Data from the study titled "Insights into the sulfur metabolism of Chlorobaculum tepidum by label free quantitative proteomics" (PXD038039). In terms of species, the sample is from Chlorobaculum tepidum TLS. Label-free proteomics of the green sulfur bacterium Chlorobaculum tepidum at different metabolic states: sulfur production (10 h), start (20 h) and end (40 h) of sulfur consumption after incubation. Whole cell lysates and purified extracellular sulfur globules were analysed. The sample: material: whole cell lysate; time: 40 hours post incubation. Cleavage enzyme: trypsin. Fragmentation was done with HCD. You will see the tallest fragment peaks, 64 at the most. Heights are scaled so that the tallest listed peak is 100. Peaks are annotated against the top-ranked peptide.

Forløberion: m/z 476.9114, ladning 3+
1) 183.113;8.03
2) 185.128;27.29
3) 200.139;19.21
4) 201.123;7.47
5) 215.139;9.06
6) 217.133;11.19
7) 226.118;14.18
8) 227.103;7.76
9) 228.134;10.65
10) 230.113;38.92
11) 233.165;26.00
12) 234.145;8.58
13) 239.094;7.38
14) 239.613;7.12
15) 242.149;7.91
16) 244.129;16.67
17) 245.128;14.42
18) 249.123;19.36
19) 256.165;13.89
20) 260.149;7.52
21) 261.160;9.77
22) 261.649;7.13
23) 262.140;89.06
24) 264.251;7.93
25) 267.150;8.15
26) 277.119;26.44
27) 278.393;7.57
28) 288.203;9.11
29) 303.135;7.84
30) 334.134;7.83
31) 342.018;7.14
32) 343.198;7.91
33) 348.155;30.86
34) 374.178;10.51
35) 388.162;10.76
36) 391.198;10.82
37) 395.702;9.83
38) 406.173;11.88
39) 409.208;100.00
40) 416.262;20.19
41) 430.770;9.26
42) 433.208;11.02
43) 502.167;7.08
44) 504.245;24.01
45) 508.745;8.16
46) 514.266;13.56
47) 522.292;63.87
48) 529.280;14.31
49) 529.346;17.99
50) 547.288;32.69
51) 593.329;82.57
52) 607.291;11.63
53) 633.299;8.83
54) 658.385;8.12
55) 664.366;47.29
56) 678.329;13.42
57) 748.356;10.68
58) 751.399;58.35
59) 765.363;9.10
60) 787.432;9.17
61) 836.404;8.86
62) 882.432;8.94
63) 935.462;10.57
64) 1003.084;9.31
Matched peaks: 262.14 is y2 +DK, 409.21 is y3 +F, 522.29 is y4 +L, 261.65 is y4++, 593.33 is y5 +A, 664.37 is y6 +A, 751.40 is y7 +S, 882.43 is y8 +M, 200.14 is b2 +AK, 547.29 is b5 +FEA, 678.33 is b6 +M, 765.36 is b7 +S, 836.40 is b8 +A, 244.13 is y2-H2O, 391.20 is y3-H2O, 433.21 is y8-NH3++, 935.46 is y9-H2O, 183.11 is b2-NH3, 230.11 is b4-NH3++, 529.28 is b5-H2O, 374.18 is b7-H2O++, 633.30 is b12-NH3++, 185.13 is internal AL, 233.17 is internal LF-CO, 249.12 is internal FE-CO, 256.17 is internal AAL, 261.16 is internal LF, 277.12 is internal FE, 343.20 is internal SAAL, 348.16 is internal FEA
Best match: AKFEAMSAALFDK
Reliability: 99%
Calculated monoisotopic mass: 1427.7119 Da
Error: +0.3 ppm
Share of listed intensity explained: 70%
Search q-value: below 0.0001
Protein: Chaperone protein DnaK (dnaK, Q8KEP3)
Observed mass: 1427.712 Da